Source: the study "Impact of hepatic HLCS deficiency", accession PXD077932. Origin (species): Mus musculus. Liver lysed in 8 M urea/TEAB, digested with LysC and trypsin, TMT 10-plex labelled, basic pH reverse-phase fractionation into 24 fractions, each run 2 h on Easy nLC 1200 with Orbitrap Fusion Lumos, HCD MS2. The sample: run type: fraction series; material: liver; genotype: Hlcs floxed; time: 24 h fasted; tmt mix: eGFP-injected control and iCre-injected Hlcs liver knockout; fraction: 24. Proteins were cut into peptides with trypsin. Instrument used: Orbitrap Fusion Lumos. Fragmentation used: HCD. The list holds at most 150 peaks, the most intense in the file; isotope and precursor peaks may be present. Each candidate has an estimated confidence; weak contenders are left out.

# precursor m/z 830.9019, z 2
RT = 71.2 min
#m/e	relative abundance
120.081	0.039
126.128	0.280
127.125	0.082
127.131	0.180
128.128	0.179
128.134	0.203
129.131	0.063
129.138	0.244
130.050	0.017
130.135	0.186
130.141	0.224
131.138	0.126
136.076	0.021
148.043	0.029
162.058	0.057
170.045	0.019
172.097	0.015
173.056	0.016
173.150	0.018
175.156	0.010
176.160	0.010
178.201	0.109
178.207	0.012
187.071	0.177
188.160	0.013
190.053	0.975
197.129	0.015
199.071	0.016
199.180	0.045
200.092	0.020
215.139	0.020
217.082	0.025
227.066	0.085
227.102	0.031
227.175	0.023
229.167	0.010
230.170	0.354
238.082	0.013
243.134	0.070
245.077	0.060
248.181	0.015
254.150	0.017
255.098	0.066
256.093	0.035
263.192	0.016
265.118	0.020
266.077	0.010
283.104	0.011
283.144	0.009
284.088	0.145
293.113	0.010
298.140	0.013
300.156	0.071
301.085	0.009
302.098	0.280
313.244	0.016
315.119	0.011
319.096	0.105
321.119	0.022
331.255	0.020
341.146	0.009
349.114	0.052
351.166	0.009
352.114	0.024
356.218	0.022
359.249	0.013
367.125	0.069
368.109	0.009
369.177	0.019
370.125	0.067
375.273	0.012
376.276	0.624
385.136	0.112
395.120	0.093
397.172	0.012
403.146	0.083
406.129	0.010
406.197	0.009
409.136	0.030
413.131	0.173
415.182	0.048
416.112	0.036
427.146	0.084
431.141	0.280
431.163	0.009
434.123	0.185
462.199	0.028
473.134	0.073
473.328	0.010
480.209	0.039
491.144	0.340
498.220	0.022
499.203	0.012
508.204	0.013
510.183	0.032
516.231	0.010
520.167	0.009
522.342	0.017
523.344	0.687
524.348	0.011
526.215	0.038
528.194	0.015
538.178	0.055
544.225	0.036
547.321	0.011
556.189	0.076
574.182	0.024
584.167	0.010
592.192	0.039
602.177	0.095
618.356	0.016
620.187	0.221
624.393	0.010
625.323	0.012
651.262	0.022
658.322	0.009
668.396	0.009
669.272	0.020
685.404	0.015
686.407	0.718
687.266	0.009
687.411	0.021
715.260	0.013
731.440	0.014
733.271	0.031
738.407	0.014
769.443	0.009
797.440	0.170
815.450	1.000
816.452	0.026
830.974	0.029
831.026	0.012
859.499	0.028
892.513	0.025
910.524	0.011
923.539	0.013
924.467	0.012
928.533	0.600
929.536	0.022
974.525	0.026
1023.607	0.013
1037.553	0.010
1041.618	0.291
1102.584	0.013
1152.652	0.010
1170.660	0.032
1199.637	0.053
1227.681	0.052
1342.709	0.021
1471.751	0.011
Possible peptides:
1) [+42.0106]-M[+15.9949]EDGELIEYFK[+229.1629] (almost certain, 99%)
Chemical formula: C72[13C]4H114N13[15N]O25S
Monoisotopic mass: 1659.7905 Da
Mass error: -0.7 ppm
Explained intensity: 84%
Backbone bonds with an ion: 10 of 10
Protein match: Translation initiation factor eIF2B subunit alpha (Eif2b1, Q99LC8)
Order not shown by the fragments: none
Fragment annotation:
| m/z | ion |
|---|---|
| 120.081 | immonium F |
| 126.128 | reporter |
| 127.125 | reporter |
| 127.131 | reporter |
| 128.128 | reporter |
| 128.134 | reporter |
| 129.131 | reporter |
| 129.138 | reporter |
| 130.135 | reporter |
| 130.141 | reporter |
| 131.138 | reporter |
| 136.076 | immonium Y |
| 162.058 | a1 |
| 173.056 | int DG |
| 187.071 | int GE |
| 190.053 | b1 |
| 199.180 | int LI-CO |
| 215.139 | int EL-CO |
| 217.082 | int ED-CO |
| 227.066 | int ED-H2O |
| 227.175 | int LI |
| 230.170 | intact tag |
| 243.134 | int EL |
| 245.077 | int ED |
| 255.098 | b2-CH4SO |
| 265.118 | int EY-CO |
| 284.088 | int EDG-H2O |
| 293.113 | int EY |
| 300.156 | int GEL |
| 301.085 | b2-H2O |
| 302.098 | int EDG |
| 319.096 | b2 |
| 356.218 | int ELI |
| 359.249 | y1-NH3 |
| 370.125 | b3-CH4SO |
| 376.276 | y1 |
| 406.129 | a3 |
| 406.197 | int IEY |
| 415.182 | int DGEL |
| 416.112 | b3-H2O |
| 427.146 | b4-CH4SO |
| 431.141 | int EDGE |
| 434.123 | b3 |
| 473.134 | b4-H2O |
| 491.144 | b4 |
| 523.344 | y2 |
| 524.348 | y2 13C |
| 556.189 | b5-CH4SO |
| 592.192 | a5 |
| 602.177 | b5-H2O |
| 620.187 | b5 |
| 668.396 | y3-H2O |
| 669.272 | b6-CH4SO |
| 686.407 | y3 |
| 687.411 | y3 13C |
| 715.260 | b6-H2O |
| 733.271 | b6 |
| 797.440 | y4-H2O |
| 815.450 | y4 |
| 816.452 | y4 13C |
| 910.524 | y5-H2O |
| 928.533 | y5 |
| 929.536 | y5 13C |
| 1023.607 | y6-H2O |
| 1041.618 | y6 |
| 1152.652 | y7-H2O |
| 1170.660 | y7 |
| 1227.681 | y8 |
| 1342.709 | y9 |
| 1471.751 | y10 |